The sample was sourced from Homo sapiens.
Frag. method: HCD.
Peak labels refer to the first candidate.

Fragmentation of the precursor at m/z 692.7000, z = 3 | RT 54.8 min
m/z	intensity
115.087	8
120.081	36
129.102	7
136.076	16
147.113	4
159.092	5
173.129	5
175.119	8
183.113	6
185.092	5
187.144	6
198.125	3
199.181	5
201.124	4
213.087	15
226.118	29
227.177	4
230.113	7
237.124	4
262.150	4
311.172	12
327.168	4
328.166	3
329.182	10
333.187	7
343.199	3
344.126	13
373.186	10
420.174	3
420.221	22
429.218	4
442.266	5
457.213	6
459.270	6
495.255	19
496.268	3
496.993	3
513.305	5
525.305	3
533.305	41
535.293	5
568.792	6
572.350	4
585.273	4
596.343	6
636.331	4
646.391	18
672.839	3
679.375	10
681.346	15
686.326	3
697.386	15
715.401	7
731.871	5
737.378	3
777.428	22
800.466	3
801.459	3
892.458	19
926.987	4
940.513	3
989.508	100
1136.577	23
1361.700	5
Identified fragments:
| m/z | ion |
|---|---|
| 175.119 | y1 +R |
| 262.150 | y2 +S |
| 333.187 | y3 +A |
| 420.221 | y4 +S |
| 533.305 | y5 +L |
| 646.391 | y6 +I |
| 777.428 | y7 +M |
| 892.458 | y8 +D |
| 989.508 | y9 +P |
| 495.255 | y9 2+ |
| 1136.577 | y10 +F |
| 568.792 | y10 2+ |
| 1361.700 | y12 +PQ |
| 681.346 | y12 2+ |
| 731.871 | y13 2+ +T |
| 201.124 | b2 +VT |
| 329.182 | b3 +Q |
| 442.266 | b4 +I |
| 513.305 | b5 +A |
| 715.401 | b7 +TT |
| 940.513 | b9 +PQ |
| 672.839 | y12-NH3 2+ |
| 183.113 | b2-H2O |
| 311.172 | b3-H2O |
| 596.343 | b6-H2O |
| 697.386 | b7-H2O |
| 173.129 | a2 |
| 185.092 | int PD-CO |
| 198.125 | int PQ-CO |
| 199.181 | int IL-CO |
| 213.087 | int PD |
| 226.118 | int PQ |
| 227.177 | int IL |
| 230.113 | int TQ |
| 327.168 | int TPQ |
| 343.199 | int TQI |
| 344.126 | int PDM |
| 373.186 | int PQF |
| 457.213 | int PDMI |
| 120.081 | immonium F |
Top candidate: VTQIATTPQFPDMILSASR
Confidence in the match: confident, 99%
Alternative assignments: none close
Modified residues: none; Molecular formula: C91H150N24O29S; Mass error: +2.9 ppm; Source protein: Small ribosomal subunit protein RACK1 (RACK1, P63244); Position in protein: 18-36; Taxon: Homo sapiens; Measured neutral mass: 2075.078 Da